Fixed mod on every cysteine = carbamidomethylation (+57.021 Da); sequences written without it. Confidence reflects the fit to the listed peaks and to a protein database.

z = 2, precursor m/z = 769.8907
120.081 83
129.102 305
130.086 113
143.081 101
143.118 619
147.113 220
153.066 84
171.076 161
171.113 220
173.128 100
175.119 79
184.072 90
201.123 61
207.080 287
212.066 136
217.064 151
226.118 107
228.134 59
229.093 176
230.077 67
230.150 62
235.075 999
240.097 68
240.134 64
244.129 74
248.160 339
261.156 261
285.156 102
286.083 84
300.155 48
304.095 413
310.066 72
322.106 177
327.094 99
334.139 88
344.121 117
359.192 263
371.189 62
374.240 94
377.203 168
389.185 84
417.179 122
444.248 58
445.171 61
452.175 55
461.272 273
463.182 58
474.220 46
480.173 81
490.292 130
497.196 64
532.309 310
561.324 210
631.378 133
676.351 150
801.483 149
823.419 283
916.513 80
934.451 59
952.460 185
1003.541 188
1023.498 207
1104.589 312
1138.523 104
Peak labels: y1+ +K = 147.113; y2+ +N = 261.156; y3+ +L = 374.240; y4+ +S = 461.272; y5+ +A = 532.309; y6+ +V = 631.378; y8+ +GL = 801.483; y9+ +D = 916.513; y10+ +S = 1003.541; y11+ +T = 1104.589; b2+ +M[Oxidation]S = 235.075; b3+ +S = 322.106; y1-H2O+ = 129.102; y1-NH3+ = 130.086; y2-NH3+ = 244.129; y4-NH3+ = 444.248; b2-CH4SO+ = 171.076; b2-H2O+ = 217.064; b3-H2O+ = 304.095; b4-CH4SO+ = 371.189; b4-H2O+ = 417.179; a2+ = 207.080; int GL-CO = 143.118; int GL = 171.113; int SI-CO = 173.128; int SI = 201.123; int LN = 228.134
Best match: M[Oxidation]SSITSDGLVASLNK
Confidence: 99%
Chemical formula: C63H111N17O25S
Monoisotopic mass: 1537.7658 Da
Precursor mass error: +0.7 ppm
Cleavages seen: 12 of 14

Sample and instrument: The study covers Spodoptera frugiperda and Trichoplusia ni. The sample: strain: Sf21; material: cells; extract: tryptic peptides, high pH reversed-phase prefractionated; method: MaxQuant Andromeda peak list, HCD FTMS. The proteins were cleaved with trypsin. Fragments with a clear isotope pattern were recalculated as singly charged ions.